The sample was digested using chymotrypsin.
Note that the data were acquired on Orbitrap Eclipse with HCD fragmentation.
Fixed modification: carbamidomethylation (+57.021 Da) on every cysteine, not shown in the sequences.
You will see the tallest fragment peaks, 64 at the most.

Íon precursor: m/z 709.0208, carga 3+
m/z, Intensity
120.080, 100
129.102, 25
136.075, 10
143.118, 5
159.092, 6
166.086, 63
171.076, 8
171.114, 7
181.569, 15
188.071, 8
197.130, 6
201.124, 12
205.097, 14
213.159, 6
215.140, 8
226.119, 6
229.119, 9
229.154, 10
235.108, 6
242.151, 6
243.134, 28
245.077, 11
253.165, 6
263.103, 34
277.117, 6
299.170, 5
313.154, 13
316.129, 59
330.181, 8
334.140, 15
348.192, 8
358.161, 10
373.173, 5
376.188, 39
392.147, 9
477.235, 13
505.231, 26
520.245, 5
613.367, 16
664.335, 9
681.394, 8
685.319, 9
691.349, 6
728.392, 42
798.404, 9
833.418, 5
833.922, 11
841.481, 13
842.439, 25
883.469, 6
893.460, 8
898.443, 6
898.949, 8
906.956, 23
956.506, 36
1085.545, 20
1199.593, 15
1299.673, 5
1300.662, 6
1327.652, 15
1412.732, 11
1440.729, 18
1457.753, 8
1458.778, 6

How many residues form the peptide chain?
It has 17 residues.

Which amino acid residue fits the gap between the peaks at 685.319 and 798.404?
Delta = 113.085; match: leucine or isoleucine (L/I) (residue mass 113.084).

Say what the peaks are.
166.086 → y1 +F
313.154 → y2 +F
685.319 → y5 +KDE
798.404 → y6 +L
613.367 → b5
728.392 → b6 +D
841.481 → b7 +L
956.506 → b8 +D
1085.545 → b9 +E
1199.593 → b10 +N
1327.652 → b11 +Q
664.335 → b11^2+
1440.729 → b12 +L
842.439 → b14^2+ +KD
906.956 → b15^2+ +E
253.165 → b2-NH3
833.418 → b14-H2O^2+
833.922 → b14-NH3^2+
898.443 → b15-NH3^2+
1412.732 → a12
197.130 → internal-TI-H2O
201.124 → internal-DL-CO
215.140 → internal-TI
229.119 → internal-DL
242.151 → internal-QL
243.134 → internal-IE
245.077 → internal-ED
277.117 → internal-EF
358.161 → internal-IED
373.173 → internal-KDE
392.147 → internal-DEF
520.245 → internal-KDEF
120.080 → F immonium
898.949 → b15-NH3^2+ iso1

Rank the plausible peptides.
1. IRTIEDLDENQLKDEFF - 0.99

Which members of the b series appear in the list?
b5, b6, b7, b8, b9, b10, b11, b12, b14 and b15.

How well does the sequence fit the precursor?
With a calculated m/z of 709.0198, the error comes to +1.4 ppm.